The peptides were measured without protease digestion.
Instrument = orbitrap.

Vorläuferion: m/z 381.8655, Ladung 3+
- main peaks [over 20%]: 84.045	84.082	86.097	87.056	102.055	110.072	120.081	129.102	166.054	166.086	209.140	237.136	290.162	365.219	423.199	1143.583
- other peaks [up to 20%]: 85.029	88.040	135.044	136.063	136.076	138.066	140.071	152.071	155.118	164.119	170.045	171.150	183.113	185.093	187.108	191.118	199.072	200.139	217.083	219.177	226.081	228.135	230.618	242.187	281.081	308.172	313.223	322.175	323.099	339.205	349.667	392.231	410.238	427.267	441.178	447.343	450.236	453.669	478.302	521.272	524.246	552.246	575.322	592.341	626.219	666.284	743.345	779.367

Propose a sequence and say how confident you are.
HVADENLKAF
Estimated confidence: confident, 99%

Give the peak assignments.
  120.081 imm F
  237.136 b2
  84.045 imm E-H2O
  423.199 b4
  102.055 imm E
  209.140 a2
  110.072 imm H
  86.097 imm L/I
  84.082 imm K-NH3
  166.086 y1
  365.219 y3
  87.056 imm N
  1143.583 prec
  290.162 b3-H2O
  308.172 b3
  88.040 imm D
  552.246 b5
  478.302 y4
  242.187 int LK
  200.139 int KA
  666.284 b6
  183.113 y3++
  228.135 int NL
  427.267 int NLKA
  779.367 b7
  524.246 a5
  575.322 y5-NH3
  313.223 int LKA
  592.341 y5

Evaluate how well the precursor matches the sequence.
The error is +2.3 ppm, given a calculated m/z of 381.8646.